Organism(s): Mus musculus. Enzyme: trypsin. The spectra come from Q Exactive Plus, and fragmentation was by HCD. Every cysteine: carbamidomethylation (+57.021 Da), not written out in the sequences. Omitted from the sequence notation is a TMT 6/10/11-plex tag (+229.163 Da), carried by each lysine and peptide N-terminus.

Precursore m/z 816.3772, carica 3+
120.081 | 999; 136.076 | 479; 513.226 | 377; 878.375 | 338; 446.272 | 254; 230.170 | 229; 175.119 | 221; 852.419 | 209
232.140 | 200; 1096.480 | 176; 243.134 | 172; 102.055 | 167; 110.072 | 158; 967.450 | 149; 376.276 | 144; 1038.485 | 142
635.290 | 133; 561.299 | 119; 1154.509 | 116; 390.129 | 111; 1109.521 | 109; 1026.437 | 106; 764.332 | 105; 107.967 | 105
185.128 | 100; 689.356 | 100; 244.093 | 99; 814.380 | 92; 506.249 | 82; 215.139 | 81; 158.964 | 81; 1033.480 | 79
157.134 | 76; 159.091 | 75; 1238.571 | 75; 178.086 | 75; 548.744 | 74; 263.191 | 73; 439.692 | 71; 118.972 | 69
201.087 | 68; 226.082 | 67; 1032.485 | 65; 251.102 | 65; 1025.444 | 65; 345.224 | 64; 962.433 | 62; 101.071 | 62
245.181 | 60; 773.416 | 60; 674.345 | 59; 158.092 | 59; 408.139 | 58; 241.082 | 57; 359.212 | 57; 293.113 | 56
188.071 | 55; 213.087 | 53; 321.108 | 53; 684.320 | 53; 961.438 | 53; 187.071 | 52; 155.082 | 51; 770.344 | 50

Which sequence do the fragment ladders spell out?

The uncharged mass of the precursor at m/z 816.3772 (3+) is 2446.110 Da.

y ions: C-terminus first, starting mass water plus a proton (19.018):
y1 175.119: +156.101 = R
y2 232.140: +57.021 = G
y3 345.224: +113.084 = L/I
y4 446.272: +101.048 = T
y5 561.299: +115.027 = D
y? 967.450: +406.151 = a gap, left open
y? 1038.485: +71.035 = A
y? 1109.521: +71.036 = A
y? 1238.571: +129.050 = E
Last y ion to whole peptide (MH+): 1208.55 = a gap, left open

b series, read from the N-terminus, starting from a proton (1.007):
b1 359.212: +358.205 = E with the terminal +229.16
b2 506.249: +147.037 = M(+15.99)
b3 635.290: +129.041 = E
b4 764.332: +129.042 = E
b5 878.375: +114.043 = N
b6 1025.444: +147.069 = F
b7 1096.480: +71.036 = A

Across the two ladders, b 1096.480 to the complement of y 1238.571: 113.07 = L/I

Combined: EM[Oxidation]EENFALEAA{406.151}DTLGR. These steps give only the mass of each gap. L = Leu or Ile.

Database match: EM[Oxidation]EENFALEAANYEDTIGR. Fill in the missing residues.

NYE accounts for the 406.151 gap (calc. 406.149).
Its calculated mass is 2446.116 Da, and the precursor gives 2446.110.

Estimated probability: 99%
Peak identities: 102.055 immonium E, 120.081 immonium F, 136.076 immonium Y, 157.134 int AL-CO, 158.092 y1-NH3, 175.119 y1, 185.128 int AL, 201.087 int EA, 215.139 int TI, 226.082 int EN-H2O, 230.170 cleaved tag, 232.140 y2, 243.134 int LE, 244.093 int EN, 293.113 int YE, 345.224 y3, 359.212 b1, 390.129 int YED-H2O, 408.139 int YED, 446.272 y4, 506.249 b2, 561.299 y5, 635.290 b3, 764.332 b4, 814.380 b5-CH4SO, 878.375 b5, 962.433 y17-H2O(2+), 967.450 y8, 1025.444 b6, 1032.485 b7-CH4SO, 1033.480 b7-CH4SO M+1, 1038.485 y9, 1096.480 b7, 1109.521 y10, 1238.571 y11